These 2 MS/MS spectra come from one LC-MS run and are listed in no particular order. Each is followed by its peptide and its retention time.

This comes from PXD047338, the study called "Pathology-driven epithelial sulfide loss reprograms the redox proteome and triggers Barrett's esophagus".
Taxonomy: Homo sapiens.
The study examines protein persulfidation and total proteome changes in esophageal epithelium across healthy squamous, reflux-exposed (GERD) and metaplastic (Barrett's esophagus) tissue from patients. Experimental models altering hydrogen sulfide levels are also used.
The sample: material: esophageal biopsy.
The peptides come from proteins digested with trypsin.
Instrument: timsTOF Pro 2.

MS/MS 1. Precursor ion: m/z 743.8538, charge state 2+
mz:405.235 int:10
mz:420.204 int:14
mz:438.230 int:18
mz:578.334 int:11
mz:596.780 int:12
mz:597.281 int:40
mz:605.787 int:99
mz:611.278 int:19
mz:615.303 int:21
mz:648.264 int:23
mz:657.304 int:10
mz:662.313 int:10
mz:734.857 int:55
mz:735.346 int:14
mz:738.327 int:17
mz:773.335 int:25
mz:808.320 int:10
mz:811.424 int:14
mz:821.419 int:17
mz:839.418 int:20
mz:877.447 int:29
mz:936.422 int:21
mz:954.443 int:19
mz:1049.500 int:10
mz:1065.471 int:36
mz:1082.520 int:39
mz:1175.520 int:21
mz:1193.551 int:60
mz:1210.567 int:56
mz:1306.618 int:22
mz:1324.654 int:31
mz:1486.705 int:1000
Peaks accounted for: 438.230 y3, 839.418 y7, 954.443 y8, 1082.520 y9, 1210.567 y10, 605.787 y10++, 877.447 b7, 1049.500 b9, 821.419 y7-H2O, 1065.471 y9-NH3, 1193.551 y10-NH3, 596.780 y10-H2O++, 597.281 y10-NH3++, 1306.618 y11-NH3, 734.857 precursor-H2O++, 735.346 precursor-NH3++, 1486.705 precursor
Rank 1: YIQQDTKGDYQK
Confidence: firm
RT (min): 13.2

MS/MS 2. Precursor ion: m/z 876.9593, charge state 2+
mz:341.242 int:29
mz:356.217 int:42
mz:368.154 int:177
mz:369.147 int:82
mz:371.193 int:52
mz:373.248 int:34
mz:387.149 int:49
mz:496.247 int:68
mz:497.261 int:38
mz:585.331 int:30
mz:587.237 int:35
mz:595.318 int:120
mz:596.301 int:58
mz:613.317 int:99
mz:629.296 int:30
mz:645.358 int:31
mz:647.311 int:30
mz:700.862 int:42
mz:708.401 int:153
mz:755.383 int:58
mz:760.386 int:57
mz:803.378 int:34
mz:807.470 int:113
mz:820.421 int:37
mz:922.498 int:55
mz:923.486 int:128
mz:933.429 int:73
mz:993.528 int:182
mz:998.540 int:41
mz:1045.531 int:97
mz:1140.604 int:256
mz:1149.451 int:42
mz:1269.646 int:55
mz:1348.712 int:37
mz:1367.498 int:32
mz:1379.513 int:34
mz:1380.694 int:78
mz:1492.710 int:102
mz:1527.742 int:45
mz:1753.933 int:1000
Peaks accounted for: 368.154 y3, 496.247 y4, 595.318 y5, 708.401 y6, 807.470 y7, 922.498 y8, 993.528 y9, 1140.604 y10, 1269.646 y11, 820.421 y14++, 356.217 b3, 613.317 b5, 760.386 b6, 371.193 int(LEQ), 387.149 int(EQE)
Rank 1: LLEQEFADVIVKPHD
Confidence: firm
RT (min): 89.2